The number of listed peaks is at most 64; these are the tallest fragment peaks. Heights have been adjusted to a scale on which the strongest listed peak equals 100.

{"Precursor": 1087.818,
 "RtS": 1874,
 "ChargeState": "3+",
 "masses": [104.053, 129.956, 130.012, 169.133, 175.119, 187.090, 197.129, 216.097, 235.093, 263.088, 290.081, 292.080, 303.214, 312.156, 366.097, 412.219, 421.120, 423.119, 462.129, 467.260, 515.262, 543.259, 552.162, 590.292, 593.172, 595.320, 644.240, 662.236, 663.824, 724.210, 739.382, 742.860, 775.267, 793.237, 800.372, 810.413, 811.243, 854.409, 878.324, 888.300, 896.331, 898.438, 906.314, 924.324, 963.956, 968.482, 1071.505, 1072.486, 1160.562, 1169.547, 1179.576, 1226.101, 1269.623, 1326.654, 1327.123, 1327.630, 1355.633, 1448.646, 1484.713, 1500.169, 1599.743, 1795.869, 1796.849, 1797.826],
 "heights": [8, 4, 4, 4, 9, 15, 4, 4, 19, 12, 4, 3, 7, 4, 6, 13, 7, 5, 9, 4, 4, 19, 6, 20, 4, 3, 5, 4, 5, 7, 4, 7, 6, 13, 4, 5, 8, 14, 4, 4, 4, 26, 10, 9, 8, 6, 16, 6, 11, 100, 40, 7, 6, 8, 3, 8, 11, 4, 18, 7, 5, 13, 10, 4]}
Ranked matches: {"MMCGEGDSIPVSQMPVDGTFPNGTSQYEKR": 0.99}
Modified residues: none
Calculated mass: 3260.4247 Da
Share of listed intensity explained: 83%
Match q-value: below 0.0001
Source protein: Pyruvate flavodoxin/ferredoxin oxidoreductase domain protein (Amuc_0799, B2UQ98)
Organism: Akkermansia muciniphila
Measured neutral mass: 3260.432 Da
Order not shown by the fragments: P10-V11, S12-Q13, P15-V16, G18-T19, P21-N22, G23-T24, S25-Q26, Y27-E28
Peaks accounted for:
- y1, 175.119
- y2, 303.214
- y4, 595.320
- y6, 810.413
- y8, 968.482
- y10, 1179.576
- y10++, 590.292
- y11, 1326.654
- y11++, 663.824
- y13, 1484.713
- y13++, 742.860
- y14, 1599.743
- y14++, 800.372
- y16, 1795.869
- y16++, 898.438
- y17++, 963.956
- y19++, 1071.505
- y21++, 1169.547
- y22++, 1226.101
- y23++, 1269.623
- y24++, 1327.123
- y25++, 1355.633
- y28++, 1500.169
- b2, 263.088
- b3, 366.097
- b4, 423.119
- b5, 552.162
- b7, 724.210
- b8, 811.243
- b9, 924.324
- y21-H2O++, 1160.562
- b8-H2O, 793.237
- b9-H2O, 906.314
- a2, 235.093
- a9, 896.331
- internal PV-CO, 169.133
- internal PV, 197.129
- internal SQ, 216.097
- internal CGE, 290.081
- internal MCG, 292.080
- internal PVD, 312.156
- internal PVSQ, 412.219
- internal MCGE, 421.120
- internal PVSQM, 543.259
- imm. M, 104.053
- y24++ isotope, 1327.630

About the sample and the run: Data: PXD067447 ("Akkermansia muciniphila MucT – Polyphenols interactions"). The sample derives from Akkermansia muciniphila ATCC BAA-835. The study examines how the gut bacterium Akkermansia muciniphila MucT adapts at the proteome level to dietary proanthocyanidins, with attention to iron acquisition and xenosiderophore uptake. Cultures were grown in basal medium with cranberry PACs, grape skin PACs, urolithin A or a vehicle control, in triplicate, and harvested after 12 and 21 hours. Experimental condition: strain: MucT (ATCC BAA-835); material: cells; medium: basal medium; treatment: vehicle control; time: 12 h. Cleavage enzyme: trypsin. Mass spectrometer Orbitrap Exploris 480, fragmentation HCD.